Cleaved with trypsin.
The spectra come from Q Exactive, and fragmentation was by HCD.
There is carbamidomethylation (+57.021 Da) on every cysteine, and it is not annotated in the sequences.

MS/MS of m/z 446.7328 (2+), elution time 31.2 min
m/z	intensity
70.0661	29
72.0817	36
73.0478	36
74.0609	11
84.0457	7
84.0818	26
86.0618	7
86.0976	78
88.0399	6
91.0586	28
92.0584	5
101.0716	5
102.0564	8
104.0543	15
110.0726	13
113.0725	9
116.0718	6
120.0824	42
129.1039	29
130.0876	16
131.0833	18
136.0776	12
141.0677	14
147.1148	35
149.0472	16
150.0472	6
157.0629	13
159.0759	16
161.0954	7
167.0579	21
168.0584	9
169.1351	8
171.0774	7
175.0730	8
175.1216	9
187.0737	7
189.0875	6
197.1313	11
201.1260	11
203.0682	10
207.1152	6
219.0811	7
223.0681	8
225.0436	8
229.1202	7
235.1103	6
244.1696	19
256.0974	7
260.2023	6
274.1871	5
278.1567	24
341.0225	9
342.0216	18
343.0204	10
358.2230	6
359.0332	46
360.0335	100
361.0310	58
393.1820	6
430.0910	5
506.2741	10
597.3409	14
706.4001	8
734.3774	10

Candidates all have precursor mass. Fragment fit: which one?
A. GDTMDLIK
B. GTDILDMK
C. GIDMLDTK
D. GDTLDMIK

Pick B, GTDILDMK. Compare the matched b and y ions: 1 for A, 6 for B, 1 for C and 2 for D.

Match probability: 98%
Annotation:
m/z 74.0609: imm(T)
m/z 84.0818: imm(K-NH3)
m/z 86.0976: imm(L/I)
m/z 88.0399: imm(D)
m/z 104.0543: imm(M)
m/z 129.1039: y(1)-H2O+
m/z 130.0876: y(1)-NH3+
m/z 131.0833: a(2)+
m/z 141.0677: b(2)-H2O+
m/z 147.1148: y(1)+
m/z 159.0759: b(2)+
m/z 256.0974: b(3)-H2O+
m/z 278.1567: y(2)+
m/z 393.1820: y(3)+
m/z 506.2741: y(4)+
m/z 734.3774: y(6)+